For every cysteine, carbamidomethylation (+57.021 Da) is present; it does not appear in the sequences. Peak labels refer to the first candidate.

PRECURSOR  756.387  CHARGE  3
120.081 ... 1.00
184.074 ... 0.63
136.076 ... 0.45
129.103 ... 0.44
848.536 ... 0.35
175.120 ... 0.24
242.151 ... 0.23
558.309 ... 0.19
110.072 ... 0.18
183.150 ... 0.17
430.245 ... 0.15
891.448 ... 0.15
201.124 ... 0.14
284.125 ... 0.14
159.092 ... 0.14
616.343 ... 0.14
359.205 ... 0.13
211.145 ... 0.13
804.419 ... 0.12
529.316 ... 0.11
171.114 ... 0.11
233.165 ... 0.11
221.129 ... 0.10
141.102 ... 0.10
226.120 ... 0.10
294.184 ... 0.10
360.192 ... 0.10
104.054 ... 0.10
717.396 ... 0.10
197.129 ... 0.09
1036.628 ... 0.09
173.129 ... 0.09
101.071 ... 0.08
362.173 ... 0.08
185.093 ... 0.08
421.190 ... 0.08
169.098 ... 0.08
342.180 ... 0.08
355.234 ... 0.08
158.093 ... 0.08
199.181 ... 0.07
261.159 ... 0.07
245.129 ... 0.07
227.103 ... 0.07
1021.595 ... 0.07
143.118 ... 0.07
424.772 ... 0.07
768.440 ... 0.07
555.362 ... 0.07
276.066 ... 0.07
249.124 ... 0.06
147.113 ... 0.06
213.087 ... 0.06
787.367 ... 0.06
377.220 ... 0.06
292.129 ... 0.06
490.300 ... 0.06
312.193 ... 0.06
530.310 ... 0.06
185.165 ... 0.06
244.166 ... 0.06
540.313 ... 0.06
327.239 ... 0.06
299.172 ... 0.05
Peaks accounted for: 136.08 (Imm-Y) | 175.12 (y1) | 242.15 (b3) | 430.25 (y4) | 891.45 (y9) | 616.34 (y6) | 359.21 (y3) | 804.42 (y8) | 529.32 (y5) | 104.05 (Imm-M) | 717.40 (y7) | 101.07 (a2) | 342.18 (y3-NH3) | 355.23 (b4) | 158.09 (y1-NH3) | 245.13 (y2-NH3) | 327.24 (a4)
Proposed peptide: AGLLYPLPMGYSLSSTSVAPSR
Chance of being right: 90%
Formula: C102H163N25O31S; From protein: Mitochondrial outer membrane beta-barrel protein Tob55 (tob55, V5IKW7); Organism: Neurospora crassa

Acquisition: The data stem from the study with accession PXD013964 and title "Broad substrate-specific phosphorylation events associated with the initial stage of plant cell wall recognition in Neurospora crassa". The origin of the sample is Neurospora crassa. Digestion was done with trypsin. The mass spectrometer was Q Exactive.